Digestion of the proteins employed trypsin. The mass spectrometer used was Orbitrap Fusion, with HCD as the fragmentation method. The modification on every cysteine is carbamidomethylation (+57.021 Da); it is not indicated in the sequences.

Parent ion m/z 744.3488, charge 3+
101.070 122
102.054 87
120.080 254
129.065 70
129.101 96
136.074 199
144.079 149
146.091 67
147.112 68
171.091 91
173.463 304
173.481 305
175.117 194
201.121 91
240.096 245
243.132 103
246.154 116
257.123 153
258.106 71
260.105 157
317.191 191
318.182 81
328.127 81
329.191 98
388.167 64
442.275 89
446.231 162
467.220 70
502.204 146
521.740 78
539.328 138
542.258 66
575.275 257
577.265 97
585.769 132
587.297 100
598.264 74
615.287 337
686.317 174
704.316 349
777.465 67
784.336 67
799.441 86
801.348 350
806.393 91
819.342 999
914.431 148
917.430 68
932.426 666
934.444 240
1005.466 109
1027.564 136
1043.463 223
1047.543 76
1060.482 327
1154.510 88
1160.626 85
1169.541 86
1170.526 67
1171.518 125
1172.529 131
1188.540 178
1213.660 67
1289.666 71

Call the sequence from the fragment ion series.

A precursor at m/z 744.3488 with charge 3+ means a neutral mass of 2230.025 Da.

y fragments, read from the C-terminus, starting with one water and one proton (19.018):
y1 175.117: +156.099 = R
y2 246.154: +71.037 = A
y3 317.191: +71.037 = A
y4 446.231: +129.040 = E
y5 575.275: +129.044 = E
y6 704.316: +129.041 = E
y7 819.342: +115.026 = D
y8 932.426: +113.084 = L/I
y9 1060.482: +128.056 = Q
y10 1188.540: +128.058 = Q
Last y ion to MH+: 1042.49 = an open gap

The b ions, taken from the N-terminus, build up from a proton (1.007):
b2 260.105: +259.098 = a gap (could be C(+57.02) + V, or M + Q, in either order)
b4 502.204: +242.099 = a gap (could be N + Q, in either order)
b5 615.287: +113.083 = L/I
b6 686.317: +71.030 = A
b7 801.348: +115.031 = D
b8 914.431: +113.083 = L/I

b 914.431 plus y 1188.540 differs from the neutral mass plus two protons by 129.07 = E

Putting the steps together: <259.098><242.099>LADLEQQLDEEEAAR. This is not a full sequence. L is written for L/I.

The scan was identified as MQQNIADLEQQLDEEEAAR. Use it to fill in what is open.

259.098: MQ, 259.099 by calculation
242.099: QN, 242.102 by calculation
Peptide mass: 2230.017 Da (calculated).

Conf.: secure, 99%
Fragment matches: y1 = 175.117, y2 = 246.154, y3 = 317.191, y4 = 446.231, y5 = 575.275, y6 = 704.316, y7 = 819.342, y8 = 932.426, y9 = 1060.482, y10 = 1188.540, b2 = 260.105, b4 = 502.204, b5 = 615.287, b6 = 686.317, b7 = 801.348, b8 = 914.431, y9-H2O++ = 521.740, y10-H2O = 1170.526, y10-NH3 = 1171.518, y10-H2O++ = 585.769, b5-NH3 = 598.264, b10-NH3 = 1154.510, a5 = 587.297, internal-EQ-H2O = 240.096, internal-LE = 243.132, internal-QQ = 257.123, internal-EQ = 258.106, Q immonium = 101.070, E immonium = 102.054, y10-NH3 isotope = 1172.529